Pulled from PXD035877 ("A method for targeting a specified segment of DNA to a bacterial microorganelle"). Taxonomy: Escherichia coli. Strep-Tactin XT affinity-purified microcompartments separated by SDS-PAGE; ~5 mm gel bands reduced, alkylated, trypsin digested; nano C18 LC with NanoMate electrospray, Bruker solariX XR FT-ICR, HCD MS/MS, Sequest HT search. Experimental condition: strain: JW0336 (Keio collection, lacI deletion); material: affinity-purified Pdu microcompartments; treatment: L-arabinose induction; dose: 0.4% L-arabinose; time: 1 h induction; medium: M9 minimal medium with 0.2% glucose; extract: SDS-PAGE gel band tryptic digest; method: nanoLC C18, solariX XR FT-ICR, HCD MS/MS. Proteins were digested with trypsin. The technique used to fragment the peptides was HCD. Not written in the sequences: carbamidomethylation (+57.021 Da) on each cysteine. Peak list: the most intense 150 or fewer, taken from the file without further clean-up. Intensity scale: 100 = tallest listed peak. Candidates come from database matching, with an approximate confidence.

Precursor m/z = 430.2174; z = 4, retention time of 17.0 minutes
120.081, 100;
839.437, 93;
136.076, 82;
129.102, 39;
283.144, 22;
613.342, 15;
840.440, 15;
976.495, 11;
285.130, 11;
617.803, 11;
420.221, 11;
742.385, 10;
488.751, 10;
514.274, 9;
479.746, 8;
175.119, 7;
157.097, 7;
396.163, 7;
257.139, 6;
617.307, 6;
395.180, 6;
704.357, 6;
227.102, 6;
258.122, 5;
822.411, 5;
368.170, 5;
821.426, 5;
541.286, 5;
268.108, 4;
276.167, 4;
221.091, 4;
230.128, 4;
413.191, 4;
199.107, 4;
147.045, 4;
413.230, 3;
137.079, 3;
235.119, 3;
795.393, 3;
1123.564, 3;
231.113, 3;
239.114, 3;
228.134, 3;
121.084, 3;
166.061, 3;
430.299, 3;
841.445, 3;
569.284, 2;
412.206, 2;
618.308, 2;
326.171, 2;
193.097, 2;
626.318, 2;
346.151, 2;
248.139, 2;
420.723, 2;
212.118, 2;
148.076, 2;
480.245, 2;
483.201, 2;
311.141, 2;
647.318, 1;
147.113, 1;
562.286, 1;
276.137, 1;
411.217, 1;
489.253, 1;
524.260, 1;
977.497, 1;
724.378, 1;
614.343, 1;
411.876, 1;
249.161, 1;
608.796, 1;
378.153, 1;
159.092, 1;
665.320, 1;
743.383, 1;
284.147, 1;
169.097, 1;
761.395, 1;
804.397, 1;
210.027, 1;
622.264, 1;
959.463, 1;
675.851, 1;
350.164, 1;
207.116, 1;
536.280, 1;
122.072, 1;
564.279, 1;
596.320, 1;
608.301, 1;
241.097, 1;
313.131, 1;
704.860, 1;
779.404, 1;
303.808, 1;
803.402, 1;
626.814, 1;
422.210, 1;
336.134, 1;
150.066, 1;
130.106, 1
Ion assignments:
- immonium F, 120.081
- y7, 839.437
- immonium Y, 136.076
- int(GV-CO), 129.102
- a2, 283.144
- y5, 613.342
- y7 M+1, 840.440
- y8, 976.495
- y10-NH3^2, 617.803
- y7^2, 420.221
- y6, 742.385
- y8^2, 488.751
- y4, 514.274
- y8-H2O^2, 479.746
- y1, 175.119
- int(GV), 157.097
- y10-H2O^2, 617.307
- y12^2, 704.357
- int(PE), 227.102
- y7-NH3, 822.411
- y7-H2O, 821.426
- y2, 276.167
- int(YG), 221.091
- int(QFH), 413.191
- int(PE-CO), 199.107
- y3, 413.230
- immonium Y M+1, 137.079
- int(HP), 235.119
- y9, 1123.564
- int(TH), 239.114
- int(VQ), 228.134
- immonium F M+1, 121.084
- y7 M+2, 841.445
- y10-NH3^2 M+1, 618.308
- y8^3, 326.171
- int(YG-CO), 193.097
- y10^2, 626.318
- int(QF-CO), 248.139
- y7^2 M+1, 420.723
- y8-H2O^2 M+1, 480.245
- b2, 311.141
- y9^2, 562.286
- int(QF), 276.137
- y7-H2O^2, 411.217
- y8^2 M+1, 489.253
- y13^3, 524.260
- y8 M+1, 977.497
- y6-H2O, 724.378
- y5 M+1, 614.343
- y6 M+1, 743.383
- a2 M+1, 284.147
- y8-NH3, 959.463
- y11^2, 675.851
- y3^2, 207.116
- int(PEVTH), 564.279
- y5-NH3, 596.320
- y12^2 M+1, 704.860
- int(GV-CO) M+1, 130.106
Interpretation: FYGVQFHPEVTHTR
Conf.: 0.99
PTMs: none
Molecular formula: C80H112N22O21
Monoisotopic mass: 1716.8372 Da
Share of listed intensity explained: 84%
Bond coverage: 13 of 13
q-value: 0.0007
Residues the ladder does not order: none